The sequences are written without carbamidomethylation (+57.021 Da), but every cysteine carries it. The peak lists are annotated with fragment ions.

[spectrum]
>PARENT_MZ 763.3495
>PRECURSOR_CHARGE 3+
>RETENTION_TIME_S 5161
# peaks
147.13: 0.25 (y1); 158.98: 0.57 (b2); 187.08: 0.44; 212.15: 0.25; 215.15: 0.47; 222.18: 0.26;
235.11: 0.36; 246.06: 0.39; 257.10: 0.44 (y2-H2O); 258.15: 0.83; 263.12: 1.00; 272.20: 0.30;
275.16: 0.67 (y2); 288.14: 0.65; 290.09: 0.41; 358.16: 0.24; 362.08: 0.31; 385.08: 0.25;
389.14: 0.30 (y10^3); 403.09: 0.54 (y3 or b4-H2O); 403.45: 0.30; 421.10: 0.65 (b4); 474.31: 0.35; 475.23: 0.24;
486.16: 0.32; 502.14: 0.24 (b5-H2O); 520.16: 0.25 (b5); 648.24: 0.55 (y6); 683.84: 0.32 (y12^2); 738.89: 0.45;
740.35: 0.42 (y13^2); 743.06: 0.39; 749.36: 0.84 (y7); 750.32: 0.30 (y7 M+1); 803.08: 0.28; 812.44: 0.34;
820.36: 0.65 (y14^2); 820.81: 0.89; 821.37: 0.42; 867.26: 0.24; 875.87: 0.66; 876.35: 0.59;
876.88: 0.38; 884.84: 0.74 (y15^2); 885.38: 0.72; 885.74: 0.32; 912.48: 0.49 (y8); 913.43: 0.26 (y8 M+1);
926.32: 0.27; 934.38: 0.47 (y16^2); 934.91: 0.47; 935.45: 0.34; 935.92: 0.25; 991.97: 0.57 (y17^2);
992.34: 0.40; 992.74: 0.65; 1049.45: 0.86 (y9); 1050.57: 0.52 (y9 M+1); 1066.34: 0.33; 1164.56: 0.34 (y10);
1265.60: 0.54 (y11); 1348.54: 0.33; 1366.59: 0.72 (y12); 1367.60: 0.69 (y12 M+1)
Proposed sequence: GTFDVECLTTDHYTGGMKQK
Reliability: secure
PTMs: only the fixed ones | Calculated mass: 2287.0249 Da | Mass error: +0.8 ppm | Explained intensity: 45% | Backbone bonds with an ion: 15 of 19 | Source protein: Ceruloplasmin (Cp, Q61147) | Residues: 688-707 | Taxon: Mus musculus | Measured neutral mass: 2287.027 Da | Order not fixed by the main ion series: G1-T2, G15-K18

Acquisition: Organism of origin: Mus musculus. The digesting enzyme was trypsin. Fragment m/z values are accurate only to about 0.5.